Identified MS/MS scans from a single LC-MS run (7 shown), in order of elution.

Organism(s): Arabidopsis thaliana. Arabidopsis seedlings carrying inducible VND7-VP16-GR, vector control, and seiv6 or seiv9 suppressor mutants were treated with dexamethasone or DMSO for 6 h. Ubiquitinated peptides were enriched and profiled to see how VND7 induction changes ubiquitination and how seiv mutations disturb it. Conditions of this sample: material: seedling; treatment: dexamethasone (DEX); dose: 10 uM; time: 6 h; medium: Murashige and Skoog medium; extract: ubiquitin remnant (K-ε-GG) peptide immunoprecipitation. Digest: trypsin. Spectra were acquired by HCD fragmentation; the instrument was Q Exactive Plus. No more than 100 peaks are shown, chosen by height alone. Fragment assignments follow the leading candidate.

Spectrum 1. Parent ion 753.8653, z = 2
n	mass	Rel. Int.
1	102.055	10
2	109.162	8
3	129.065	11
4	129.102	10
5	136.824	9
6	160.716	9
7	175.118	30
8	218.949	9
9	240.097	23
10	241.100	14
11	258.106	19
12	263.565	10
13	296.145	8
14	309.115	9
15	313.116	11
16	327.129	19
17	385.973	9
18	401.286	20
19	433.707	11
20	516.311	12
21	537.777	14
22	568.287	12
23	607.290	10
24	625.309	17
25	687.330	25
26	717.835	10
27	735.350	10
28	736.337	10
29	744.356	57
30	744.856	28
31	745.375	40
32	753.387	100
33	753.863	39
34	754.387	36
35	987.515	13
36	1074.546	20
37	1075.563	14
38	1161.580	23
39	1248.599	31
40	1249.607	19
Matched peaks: 175.118 = y1 +R; 401.286 = y3 +LI; 516.311 = y4 +D; 745.375 = y6 +ND; 987.515 = y7 +K(+114.04); 1074.546 = y8 +S; 537.777 = y8++; 1161.580 = y9 +S; 1248.599 = y10 +S; 258.106 = b2 +EQ; 240.097 = b2-H2O; 327.129 = b3-H2O; 102.055 = a1; 744.356 = precursor-H2O++; 744.856 = precursor-H2O++ isotope; 1249.607 = y10 isotope
Ranked matches:
1. EQSSSK(+114.04)NDDLIR via the M+1 peak [99%]

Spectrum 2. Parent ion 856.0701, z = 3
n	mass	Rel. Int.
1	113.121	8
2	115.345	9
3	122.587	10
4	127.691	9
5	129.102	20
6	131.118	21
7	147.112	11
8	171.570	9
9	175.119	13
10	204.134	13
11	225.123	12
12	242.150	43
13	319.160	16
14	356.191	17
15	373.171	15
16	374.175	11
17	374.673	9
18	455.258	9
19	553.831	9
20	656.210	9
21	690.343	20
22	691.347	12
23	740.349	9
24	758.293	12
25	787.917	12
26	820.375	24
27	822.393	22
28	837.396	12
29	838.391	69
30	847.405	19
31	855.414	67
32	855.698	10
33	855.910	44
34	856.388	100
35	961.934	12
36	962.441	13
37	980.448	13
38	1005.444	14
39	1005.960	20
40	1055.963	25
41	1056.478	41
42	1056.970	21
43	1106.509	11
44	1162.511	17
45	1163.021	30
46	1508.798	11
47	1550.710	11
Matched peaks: 147.112 = y1 +K; 980.448 = y10; 1550.710 = y15; 961.934 = y19++; 1005.444 = y20++ +S; 1055.963 = y21++ +T; 1162.511 = y23++ +NV; 242.150 = b2 +LQ; 356.191 = b3 +N; 455.258 = b4 +V; 129.102 = y1-H2O; 225.123 = b2-NH3; 962.441 = y19++ isotope; 1163.021 = y23++ isotope
Ranked matches:
1. LQNVTSAEDGSGPSK(+114.04)STAVDDSASK via the M+1 peak [85%]
2. none of these [15%]

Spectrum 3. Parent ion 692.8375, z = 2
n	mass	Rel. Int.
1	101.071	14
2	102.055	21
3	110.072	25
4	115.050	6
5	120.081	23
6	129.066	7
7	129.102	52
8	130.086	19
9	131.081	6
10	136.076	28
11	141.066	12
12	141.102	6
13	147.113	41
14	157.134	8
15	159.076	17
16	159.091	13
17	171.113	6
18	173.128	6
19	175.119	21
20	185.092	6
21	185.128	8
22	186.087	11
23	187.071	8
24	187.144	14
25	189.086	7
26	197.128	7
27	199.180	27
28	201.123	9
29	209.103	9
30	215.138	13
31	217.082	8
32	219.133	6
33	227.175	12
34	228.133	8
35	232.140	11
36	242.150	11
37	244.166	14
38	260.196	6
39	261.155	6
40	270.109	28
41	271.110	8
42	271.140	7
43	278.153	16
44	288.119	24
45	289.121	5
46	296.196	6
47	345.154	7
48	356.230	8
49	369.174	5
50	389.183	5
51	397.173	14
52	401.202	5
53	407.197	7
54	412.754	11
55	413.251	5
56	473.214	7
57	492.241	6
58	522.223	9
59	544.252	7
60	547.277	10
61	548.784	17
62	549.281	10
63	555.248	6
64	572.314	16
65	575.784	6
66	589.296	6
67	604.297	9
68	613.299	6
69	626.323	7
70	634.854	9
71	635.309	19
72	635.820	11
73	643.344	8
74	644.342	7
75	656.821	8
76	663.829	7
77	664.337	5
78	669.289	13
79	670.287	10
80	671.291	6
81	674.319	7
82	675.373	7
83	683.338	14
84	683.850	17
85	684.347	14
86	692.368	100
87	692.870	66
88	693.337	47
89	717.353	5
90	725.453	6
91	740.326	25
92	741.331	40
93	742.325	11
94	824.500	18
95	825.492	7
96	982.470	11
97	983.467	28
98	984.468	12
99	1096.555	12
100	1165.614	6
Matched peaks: 147.113 = y1 +K; 278.153 = y2 +M; 407.197 = y3 +E; 522.223 = y4 +D; 669.289 = y5 +F; 740.326 = y6 +A; 982.470 = y7 +K(+114.04); 159.076 = b2 +AS; 288.119 = b3 +E; 401.202 = b4 +L; 643.344 = b5 +K(+114.04); 129.102 = y1-H2O; 130.086 = y1-NH3; 389.183 = y3-H2O; 141.066 = b2-H2O; 270.109 = b3-H2O; 544.252 = b9-H2O++; 131.081 = a2; 102.055 = imm E; 120.081 = imm F; 271.110 = b3-H2O isotope; 289.121 = b3 isotope; 644.342 = b5 isotope; 670.287 = y5 isotope; 671.291 = y5 2nd isotope; 741.331 = y6 isotope; 983.467 = y7 isotope; 984.468 = y7 2nd isotope
Ranked matches:
1. ASELK(+114.04)AFDEMK via the M+2 peak [99%]

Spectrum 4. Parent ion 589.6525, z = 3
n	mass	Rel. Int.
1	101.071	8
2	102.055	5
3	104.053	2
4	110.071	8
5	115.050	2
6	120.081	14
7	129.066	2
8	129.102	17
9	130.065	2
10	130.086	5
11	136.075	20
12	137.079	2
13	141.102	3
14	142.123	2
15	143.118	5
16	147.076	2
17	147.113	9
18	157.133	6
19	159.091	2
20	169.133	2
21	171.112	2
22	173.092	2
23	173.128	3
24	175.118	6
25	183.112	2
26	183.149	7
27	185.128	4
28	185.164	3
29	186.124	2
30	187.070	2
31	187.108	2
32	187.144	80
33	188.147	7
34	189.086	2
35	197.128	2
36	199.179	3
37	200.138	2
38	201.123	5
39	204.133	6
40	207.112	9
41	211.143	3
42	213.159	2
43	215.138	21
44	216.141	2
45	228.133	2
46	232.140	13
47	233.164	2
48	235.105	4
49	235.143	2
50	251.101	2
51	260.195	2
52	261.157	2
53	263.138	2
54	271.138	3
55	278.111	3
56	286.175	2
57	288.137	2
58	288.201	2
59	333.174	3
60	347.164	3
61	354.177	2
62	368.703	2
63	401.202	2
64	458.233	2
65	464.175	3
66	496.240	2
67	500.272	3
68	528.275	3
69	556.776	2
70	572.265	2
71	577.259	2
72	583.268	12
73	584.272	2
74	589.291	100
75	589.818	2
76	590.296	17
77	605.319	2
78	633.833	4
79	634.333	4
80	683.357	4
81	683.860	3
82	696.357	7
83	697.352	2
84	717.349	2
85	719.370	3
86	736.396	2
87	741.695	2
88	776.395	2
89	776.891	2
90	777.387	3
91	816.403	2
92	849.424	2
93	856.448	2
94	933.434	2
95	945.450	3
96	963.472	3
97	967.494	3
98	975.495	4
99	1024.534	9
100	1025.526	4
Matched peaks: 147.113 = y1 +K; 204.133 = y2 +G; 333.174 = y3 +E; 496.240 = y4 +Y; 583.268 = y5 +S; 696.357 = y6 +I; 967.494 = y9 +GTL; 1024.534 = y10 +G; 633.833 = y11++ +K(+114.04); 683.357 = y12++ +V; 776.395 = y14++ +AD; 215.138 = b2 +TL; 286.175 = b3 +A; 401.202 = b4 +D; 500.272 = b5 +V; 856.448 = b8 +K(+114.04)GG; 129.102 = y1-H2O; 130.086 = y1-NH3; 186.124 = y2-H2O; 187.108 = y2-NH3; 197.128 = b2-H2O; 187.144 = a2; 115.050 = internal GG; 157.133 = internal LA-CO; 173.128 = internal IS-CO; 183.112 = internal IS-H2O; 185.128 = internal LA; 187.070 = internal AD; 201.123 = internal IS; 251.101 = internal SY; 458.233 = internal K(+114.04)GGT; 528.275 = internal ADVK(+114.04); 102.055 = imm E; 136.075 = imm Y; 137.079 = imm Y isotope; 188.147 = a2 isotope; 216.141 = b2 isotope; 584.272 = y5 isotope; 634.333 = y11++ isotope; 683.860 = y12++ isotope; 776.891 = y14++ isotope; 777.387 = y14++ 2nd isotope
Ranked matches:
1. TLADVK(+114.04)GGTLISYEGK via the M+1 peak [99%]

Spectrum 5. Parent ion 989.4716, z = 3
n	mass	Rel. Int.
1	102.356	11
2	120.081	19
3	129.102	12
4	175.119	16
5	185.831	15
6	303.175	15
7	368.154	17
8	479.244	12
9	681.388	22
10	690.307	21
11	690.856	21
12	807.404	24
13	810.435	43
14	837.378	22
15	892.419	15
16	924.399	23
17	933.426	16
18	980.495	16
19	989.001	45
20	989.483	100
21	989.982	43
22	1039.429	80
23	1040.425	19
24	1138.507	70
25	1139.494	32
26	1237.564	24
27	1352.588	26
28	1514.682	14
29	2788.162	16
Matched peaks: 175.119 = y1 +R; 303.175 = y2 +Q; 690.307 = y5 +EEE; 837.378 = y6 +F; 924.399 = y7 +S; 1039.429 = y8 +D; 1138.507 = y9 +V; 1237.564 = y10 +V; 1352.588 = y11 +D; 681.388 = b5; 810.435 = b6 +E; 807.404 = b14++; 690.856 = b12-H2O++; 120.081 = imm F; 1040.425 = y8 isotope
Ranked matches:
1. K(+114.04)PLEVEPSTTTTNTDVVDSFEEEQR via the M+1 peak [90%]

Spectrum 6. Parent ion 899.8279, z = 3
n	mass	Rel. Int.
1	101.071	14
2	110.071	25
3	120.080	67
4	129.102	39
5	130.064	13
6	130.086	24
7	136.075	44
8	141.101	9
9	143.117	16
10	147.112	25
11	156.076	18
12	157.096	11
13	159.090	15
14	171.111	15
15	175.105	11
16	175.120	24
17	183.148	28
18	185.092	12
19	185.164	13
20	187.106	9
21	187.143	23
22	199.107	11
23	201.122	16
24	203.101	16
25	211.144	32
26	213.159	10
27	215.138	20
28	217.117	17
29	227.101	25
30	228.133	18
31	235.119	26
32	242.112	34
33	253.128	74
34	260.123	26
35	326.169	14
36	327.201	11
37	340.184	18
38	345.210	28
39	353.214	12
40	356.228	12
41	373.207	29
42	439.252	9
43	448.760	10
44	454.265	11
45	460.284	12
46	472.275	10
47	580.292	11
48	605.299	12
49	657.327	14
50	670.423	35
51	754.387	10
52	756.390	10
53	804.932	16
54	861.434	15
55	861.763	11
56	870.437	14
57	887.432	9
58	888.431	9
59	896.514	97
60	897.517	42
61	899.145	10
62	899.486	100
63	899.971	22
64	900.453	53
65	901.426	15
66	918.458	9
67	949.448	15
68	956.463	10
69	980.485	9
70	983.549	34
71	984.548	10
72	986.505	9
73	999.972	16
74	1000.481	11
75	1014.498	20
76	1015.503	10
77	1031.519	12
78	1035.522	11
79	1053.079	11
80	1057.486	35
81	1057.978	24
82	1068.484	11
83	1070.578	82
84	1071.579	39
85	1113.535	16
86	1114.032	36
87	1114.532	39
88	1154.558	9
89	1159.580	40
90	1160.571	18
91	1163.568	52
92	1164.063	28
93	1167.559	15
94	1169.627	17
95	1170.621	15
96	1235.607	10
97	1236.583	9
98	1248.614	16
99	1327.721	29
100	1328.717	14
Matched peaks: 175.120 = y1 +R; 460.284 = y4 +SVV; 670.423 = y6 +PI; 896.514 = y8 +PE; 448.760 = y8++; 983.549 = y9 +S; 1070.578 = y10 +S; 1169.627 = y11 +V; 1327.721 = y13 +GT; 211.144 = b2 +LP; 340.184 = b3 +E; 439.252 = b4 +V; 754.387 = b7 +SLD; 1014.498 = b9 +M(+15.99)L; 356.228 = y3-NH3; 327.201 = y6-NH3++; 804.932 = b14-H2O++; 183.148 = a2; 899.486 = precursor+++; 326.169 = internal PEV; 897.517 = y8 isotope; 984.548 = y9 isotope; 1015.503 = b9 isotope; 1071.579 = y10 isotope; 1170.621 = y11 isotope; 1328.717 = y13 isotope
Ranked matches:
1. LPEVSLDM(+15.99)LK(+114.04)LGTVSSPEPISVVR via the M+1 peak [99%]

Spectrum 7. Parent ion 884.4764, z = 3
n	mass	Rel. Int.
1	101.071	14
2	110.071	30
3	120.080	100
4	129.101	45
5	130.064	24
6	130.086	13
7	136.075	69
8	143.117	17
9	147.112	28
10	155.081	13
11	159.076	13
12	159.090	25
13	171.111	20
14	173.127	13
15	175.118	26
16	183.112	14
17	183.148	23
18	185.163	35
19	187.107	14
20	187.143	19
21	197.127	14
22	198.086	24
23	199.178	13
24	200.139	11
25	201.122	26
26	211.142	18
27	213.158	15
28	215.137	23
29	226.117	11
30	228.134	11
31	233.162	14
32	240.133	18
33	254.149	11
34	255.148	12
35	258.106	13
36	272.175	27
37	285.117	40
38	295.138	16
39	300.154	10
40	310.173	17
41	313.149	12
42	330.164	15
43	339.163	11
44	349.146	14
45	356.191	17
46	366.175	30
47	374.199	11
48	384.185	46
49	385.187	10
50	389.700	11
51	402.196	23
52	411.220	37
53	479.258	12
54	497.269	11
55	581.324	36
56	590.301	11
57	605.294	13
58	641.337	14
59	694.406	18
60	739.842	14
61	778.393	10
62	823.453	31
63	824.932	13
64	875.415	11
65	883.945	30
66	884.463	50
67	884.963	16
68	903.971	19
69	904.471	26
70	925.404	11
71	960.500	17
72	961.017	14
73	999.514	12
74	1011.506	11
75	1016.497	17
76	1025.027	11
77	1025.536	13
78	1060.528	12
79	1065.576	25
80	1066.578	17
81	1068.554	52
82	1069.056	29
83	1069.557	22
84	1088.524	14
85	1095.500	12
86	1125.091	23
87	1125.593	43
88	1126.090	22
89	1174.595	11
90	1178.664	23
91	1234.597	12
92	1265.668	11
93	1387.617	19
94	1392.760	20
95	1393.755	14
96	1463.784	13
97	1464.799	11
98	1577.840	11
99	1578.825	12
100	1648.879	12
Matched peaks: 147.112 = y1 +K; 310.173 = y2 +Y; 411.220 = y3 +T; 581.324 = y5 +GI; 694.406 = y6 +L; 823.453 = y7 +E; 1065.576 = y8 +K(+114.04); 1178.664 = y9 +L; 1392.760 = y11 +DV; 1463.784 = y12 +A; 1577.840 = y13 +N; 1648.879 = y14 +A; 824.932 = y14++; 903.971 = y16++ +SA; 1025.027 = y18++ +EL; 1068.554 = y19++ +S; 1125.091 = y20++ +I; 402.196 = b5; 129.101 = y1-H2O; 130.086 = y1-NH3; 198.086 = b3-H2O; 285.117 = b4-H2O; 384.185 = b5-H2O; 497.269 = b6-H2O; 374.199 = a5; 300.154 = internal ELG; 330.164 = internal ISE; 136.075 = imm Y; 385.187 = b5-H2O isotope; 904.471 = y16++ isotope; 1025.536 = y18++ isotope; 1066.578 = y8 isotope; 1069.056 = y19++ isotope; 1069.557 = y19++ 2nd isotope; 1125.593 = y20++ isotope; 1126.090 = y20++ 2nd isotope; 1393.755 = y11 isotope; 1464.799 = y12 isotope
Ranked matches:
1. GSASVISELSAANADVLK(+114.04)ELGITYK via the M+1 peak [90%]